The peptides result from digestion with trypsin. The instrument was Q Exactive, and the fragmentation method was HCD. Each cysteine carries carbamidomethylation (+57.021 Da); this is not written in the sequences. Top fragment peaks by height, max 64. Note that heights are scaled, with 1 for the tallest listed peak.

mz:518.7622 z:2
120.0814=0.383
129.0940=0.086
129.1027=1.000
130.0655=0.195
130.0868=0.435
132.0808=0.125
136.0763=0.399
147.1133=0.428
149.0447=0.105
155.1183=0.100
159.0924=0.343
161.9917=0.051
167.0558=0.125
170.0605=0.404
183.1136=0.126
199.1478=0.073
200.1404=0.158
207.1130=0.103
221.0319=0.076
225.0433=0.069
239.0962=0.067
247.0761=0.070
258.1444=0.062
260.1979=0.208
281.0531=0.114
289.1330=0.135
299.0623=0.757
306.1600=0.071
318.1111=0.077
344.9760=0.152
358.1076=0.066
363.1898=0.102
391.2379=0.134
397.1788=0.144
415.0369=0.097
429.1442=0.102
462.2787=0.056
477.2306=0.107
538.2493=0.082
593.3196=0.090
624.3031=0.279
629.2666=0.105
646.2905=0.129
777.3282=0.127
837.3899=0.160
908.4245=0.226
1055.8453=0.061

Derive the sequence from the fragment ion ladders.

Precursor (2+) at m/z 518.7622: neutral mass 1035.510 Da.

y series, C-terminal residue first, counted from water plus a proton (19.018):
y1 147.1133: +128.0955 = K
y2 260.1979: +113.0846 = L/I
y3 391.2379: +131.0400 = M
y4 462.2787: +71.0408 = A
y5 593.3196: +131.0409 = M
y7 837.3899: +244.0703 = maybe D + E, or M(+15.99) + P; order not shown
y8 908.4245: +71.0346 = A
From: last y ion; to: whole peptide (MH+); difference: 128.09 = K

Beginning at a proton (1.007), read the b ions from the N-terminus:
b2 200.1404: +199.1331 = maybe A + K; order not shown
b ion 646.2905: +446.1501 = residues not identified by this step
b ion 777.3282: +131.0377 = M
End of the b ladder to MH+ - H2O: 241.18 = maybe K + L/I; order not shown

These singly charged ions give only part of the sequence: KA[gap 244.0703]MAMLK. Each L may be isoleucine.

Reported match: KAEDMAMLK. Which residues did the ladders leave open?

Gap 244.0703 -> ED (244.070)
Total: 1035.509 Da calculated, 1035.510 Da from the precursor.

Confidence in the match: 99%
Peak labels: y1-H2O (129.1027), y1-NH3 (130.0868), y1 (147.1133), b2-NH3 (183.1136), b2 (200.1404), y2 (260.1979), internal DMA (318.1111), y3 (391.2379), y4 (462.2787), y5 (593.3196), b6-NH3 (629.2666), b6 (646.2905), b7 (777.3282), y7 (837.3899), y8 (908.4245)